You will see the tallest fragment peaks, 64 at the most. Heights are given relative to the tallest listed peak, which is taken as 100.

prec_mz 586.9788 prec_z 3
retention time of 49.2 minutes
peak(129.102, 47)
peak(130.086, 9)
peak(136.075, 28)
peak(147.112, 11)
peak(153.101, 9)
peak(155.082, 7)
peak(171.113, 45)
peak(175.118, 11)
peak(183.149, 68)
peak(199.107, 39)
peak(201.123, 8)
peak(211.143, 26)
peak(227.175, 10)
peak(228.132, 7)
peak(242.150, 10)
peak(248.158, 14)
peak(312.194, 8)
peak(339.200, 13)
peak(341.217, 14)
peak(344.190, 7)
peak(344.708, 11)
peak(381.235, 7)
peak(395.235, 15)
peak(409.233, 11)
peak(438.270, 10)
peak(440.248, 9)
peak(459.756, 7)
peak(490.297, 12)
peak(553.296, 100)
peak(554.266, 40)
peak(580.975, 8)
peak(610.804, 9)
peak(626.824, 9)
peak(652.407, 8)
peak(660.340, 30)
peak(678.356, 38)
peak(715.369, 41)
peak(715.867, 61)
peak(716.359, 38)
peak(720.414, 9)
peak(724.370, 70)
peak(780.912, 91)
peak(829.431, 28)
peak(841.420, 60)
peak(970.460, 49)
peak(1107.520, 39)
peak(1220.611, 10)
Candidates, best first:
1. TPIQVLHEYGMK[GG]TK - confident, 99%
Modified residues: a diglycine remnant of ubiquitin on K12; Elemental formula: C78H127N21O23S; Theoretical neutral mass: 1757.9134 Da; Precursor error: +0.6 ppm; Matched intensity: 89%; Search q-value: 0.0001; Organism: Mus musculus; Observed mass: 1757.915 Da; Order not fixed by the main ion series: G10-M11
Peaks accounted for: 553.296 y13³⁺, 780.912 y12²⁺, 724.370 y11²⁺, 183.149 internal PI-CO, 715.867 y11-NH3²⁺, 841.420 y6, 970.460 y7, 129.102 y1-H2O, 171.113 a2, 715.369 y11-H2O²⁺, 554.266 y8²⁺, 199.107 b2, 1107.520 y8, 678.356 y5, 660.340 y10²⁺, 136.075 imm Y, 829.431 y13²⁺, 211.143 internal PI, 395.235 b7²⁺, 248.158 y2, 341.217 internal IQV, 339.200 internal PIQ, 490.297 y3, 147.112 y1, 242.150 internal IQ, 438.270 internal PIQV, 1220.611 y9, 610.804 y9²⁺, 440.248 b4, 130.086 y1-NH3, 652.407 b6, 580.975 prec-H2O³⁺, 312.194 b3, 459.756 b8²⁺, 228.132 internal QV, 344.190 internal K[GG]T

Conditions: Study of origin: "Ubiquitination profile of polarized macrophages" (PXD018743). The sample comes from Mus musculus. Recorded for this sample: material: macrophages; treatment: vehicle (PBS); extract: K-ε-GG ubiquitin remnant peptide enrichment. Digestion of the proteins employed trypsin. Instrument used: Q Exactive. Fragmentation used: HCD.